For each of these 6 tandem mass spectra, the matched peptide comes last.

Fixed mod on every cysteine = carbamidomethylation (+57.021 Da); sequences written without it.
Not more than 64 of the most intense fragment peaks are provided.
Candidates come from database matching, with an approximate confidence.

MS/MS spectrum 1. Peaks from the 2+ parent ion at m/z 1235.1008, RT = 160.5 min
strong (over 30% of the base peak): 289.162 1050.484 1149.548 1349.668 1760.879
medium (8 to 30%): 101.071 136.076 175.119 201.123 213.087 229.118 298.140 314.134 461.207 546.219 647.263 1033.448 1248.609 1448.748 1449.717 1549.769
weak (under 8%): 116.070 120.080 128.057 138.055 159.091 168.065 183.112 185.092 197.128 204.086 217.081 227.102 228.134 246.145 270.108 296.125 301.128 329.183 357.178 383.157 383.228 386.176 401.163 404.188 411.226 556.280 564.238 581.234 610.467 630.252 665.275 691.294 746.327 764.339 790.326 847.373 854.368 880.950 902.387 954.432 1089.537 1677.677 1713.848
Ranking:
  N(deam)LQPDTSYTVTVVPVYTEGDGGR [0.85]
  NLQ(deam)PDTSYTVTVVPVYTEGDGGR [0.10]
These differ only in where the modification sits.
Source protein: Collagen alpha-1(XII) chain (COL12A1, Q99715)
Observed mass: 2468.187 Da
Annotated peaks for the leading candidate: 101.071 Q immonium, 136.076 Y immonium, 175.119 y1, 185.092 int(PD-CO), 197.128 int(VP), 201.123 a2, 213.087 int(PD), 217.081 int(DT), 229.118 b2, 289.162 y3, 296.125 int(PDT-H2O), 314.134 int(PDT), 329.183 a3, 357.178 b3, 386.176 y4-H2O, 401.163 int(PDTS), 404.188 y4, 461.207 y5, 665.275 int(PDTSYT), 691.294 y7, 854.368 y8, 902.387 b8-H2O, 1033.448 y10-NH3, 1050.484 y10, 1149.548 y11, 1248.609 y12, 1349.668 y13, 1448.748 y14, 1549.769 y15, 1760.879 b16-H2O

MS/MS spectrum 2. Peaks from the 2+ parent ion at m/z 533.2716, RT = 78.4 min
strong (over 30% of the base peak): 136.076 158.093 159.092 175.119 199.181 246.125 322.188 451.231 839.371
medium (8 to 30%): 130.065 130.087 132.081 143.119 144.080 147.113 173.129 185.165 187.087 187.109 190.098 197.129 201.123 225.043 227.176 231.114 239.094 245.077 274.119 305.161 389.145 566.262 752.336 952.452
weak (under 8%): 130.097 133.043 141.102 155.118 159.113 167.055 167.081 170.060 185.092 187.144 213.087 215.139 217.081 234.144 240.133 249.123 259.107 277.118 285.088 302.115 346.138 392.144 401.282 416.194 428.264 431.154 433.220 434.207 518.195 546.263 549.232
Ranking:
  ILSWDEFR [0.99]
Source protein: C3 and PZP-like alpha-2-macroglobulin domain-containing protein 8 (CPAMD8, Q8IZJ3)
Observed mass: 1064.529 Da
Annotated peaks: 158.093 y1-NH3, 159.092 W immonium, 173.129 int(LS-CO), 175.119 y1, 199.181 a2, 201.123 int(LS), 217.081 int(DE-CO), 227.176 b2, 245.077 int(DE), 246.125 int(SW-CO), 249.123 int(EF-CO), 259.107 int(EF-H2O), 274.119 int(SW), 277.118 int(EF), 302.115 int(WD), 305.161 y2-NH3, 322.188 y2, 389.145 int(SWD), 392.144 int(DEF), 431.154 int(WDE), 433.220 y3-H2O, 434.207 y3-NH3, 451.231 y3, 549.232 y4-NH3, 566.262 y4, 752.336 y5, 839.371 y6, 952.452 y7

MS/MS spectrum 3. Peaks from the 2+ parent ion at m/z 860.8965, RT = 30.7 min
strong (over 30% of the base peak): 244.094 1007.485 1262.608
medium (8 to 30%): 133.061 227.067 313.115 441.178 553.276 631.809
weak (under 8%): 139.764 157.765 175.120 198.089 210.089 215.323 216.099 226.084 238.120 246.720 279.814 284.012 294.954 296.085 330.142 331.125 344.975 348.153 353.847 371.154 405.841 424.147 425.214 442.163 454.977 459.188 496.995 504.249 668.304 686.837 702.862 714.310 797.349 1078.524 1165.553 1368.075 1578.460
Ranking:
  DQSQPSAPLEDQSYR [0.99]
Source protein: IQ domain-containing protein C (IQCC, Q4KMZ1)
Observed mass: 1719.778 Da
Annotated peaks: 175.120 y1, 216.099 a2, 226.084 b2-H2O, 227.067 b2-NH3, 244.094 b2, 313.115 b3-H2O, 331.125 b3, 425.214 y3, 441.178 b4-H2O, 442.163 b4-NH3, 459.188 b4, 504.249 y8++, 553.276 y4, 631.809 y11++, 668.304 y5, 686.837 y12-H2O++, 714.310 b7, 797.349 y6, 1007.485 y8, 1078.524 y9, 1165.553 y10, 1262.608 y11

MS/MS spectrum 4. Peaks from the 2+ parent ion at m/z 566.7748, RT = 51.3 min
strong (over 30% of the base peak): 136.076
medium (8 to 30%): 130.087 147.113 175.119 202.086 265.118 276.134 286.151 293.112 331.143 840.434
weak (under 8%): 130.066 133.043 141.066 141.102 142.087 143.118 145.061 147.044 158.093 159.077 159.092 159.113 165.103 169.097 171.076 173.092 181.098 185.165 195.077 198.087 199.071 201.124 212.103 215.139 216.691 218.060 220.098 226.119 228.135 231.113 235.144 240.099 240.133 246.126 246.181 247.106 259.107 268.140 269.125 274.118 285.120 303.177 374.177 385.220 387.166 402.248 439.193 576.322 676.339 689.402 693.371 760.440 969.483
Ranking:
  YEFQYVQR [0.99]
Source protein: C3 and PZP-like alpha-2-macroglobulin domain-containing protein 8 (CPAMD8, Q8IZJ3)
Observed mass: 1131.535 Da
Annotated peaks: 136.076 Y immonium, 158.093 y1-NH3, 175.119 y1, 228.135 int(VQ), 265.118 a2, 276.134 int(FQ), 286.151 y2-NH3, 293.112 b2, 303.177 y2, 385.220 y3-NH3, 402.248 y3, 676.339 y5-NH3, 693.371 y5, 840.434 y6, 969.483 y7

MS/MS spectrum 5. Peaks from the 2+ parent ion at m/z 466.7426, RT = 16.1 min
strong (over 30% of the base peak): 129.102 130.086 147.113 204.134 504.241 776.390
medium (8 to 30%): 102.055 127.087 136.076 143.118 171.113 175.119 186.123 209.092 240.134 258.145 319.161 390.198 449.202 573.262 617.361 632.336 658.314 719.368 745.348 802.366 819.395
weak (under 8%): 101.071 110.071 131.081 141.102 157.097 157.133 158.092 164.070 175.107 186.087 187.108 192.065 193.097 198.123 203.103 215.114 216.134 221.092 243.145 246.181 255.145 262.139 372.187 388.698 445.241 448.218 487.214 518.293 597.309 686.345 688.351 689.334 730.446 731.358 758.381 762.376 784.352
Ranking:
  (carb)-LGSKNADGK [0.99]
Source protein: Costars family protein ABRACL (ABRACL, Q9P1F3)
Observed mass: 931.471 Da
Annotated peaks: 129.102 a1, 130.086 y1-NH3, 147.113 y1, 157.097 b1, 158.092 int(NA-CO), 186.087 int(NA), 186.123 a2, 187.108 y2-NH3, 198.123 int(SK-H2O), 204.134 y2, 216.134 int(SK), 243.145 int(KN), 319.161 y3, 372.187 y4-H2O, 388.698 y8++, 390.198 y4, 487.214 y5-NH3, 504.241 y5, 632.336 y6, 719.368 y7, 758.381 y8-H2O, 776.390 y8

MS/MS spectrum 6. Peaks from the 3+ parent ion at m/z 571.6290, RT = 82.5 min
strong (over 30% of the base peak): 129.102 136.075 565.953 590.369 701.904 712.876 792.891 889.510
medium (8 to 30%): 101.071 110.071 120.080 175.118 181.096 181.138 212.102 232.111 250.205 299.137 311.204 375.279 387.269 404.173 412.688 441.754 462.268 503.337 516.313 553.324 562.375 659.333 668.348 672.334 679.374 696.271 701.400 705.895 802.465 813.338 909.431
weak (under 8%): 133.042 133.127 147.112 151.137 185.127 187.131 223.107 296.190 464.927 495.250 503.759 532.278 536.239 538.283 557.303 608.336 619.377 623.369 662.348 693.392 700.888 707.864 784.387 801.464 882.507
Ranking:
  KCTYRDPLYEIVR [0.99]
Source protein: Activity-dependent neuroprotector homeobox protein (ADNP, Q9H2P0)
Observed mass: 1711.865 Da
Annotated peaks: 133.042 C(cam) immonium, 136.075 Y immonium, 175.118 y1, 387.269 y3, 404.173 b6-NH3++, 412.688 b6++, 516.313 y4, 565.953 precursor-NH3+++, 662.348 y10++, 679.374 y5, 712.876 y11++, 792.891 y12++, 889.510 y7

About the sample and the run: The sample was prepared from Homo sapiens. Protease used: trypsin. Fragmentation by HCD.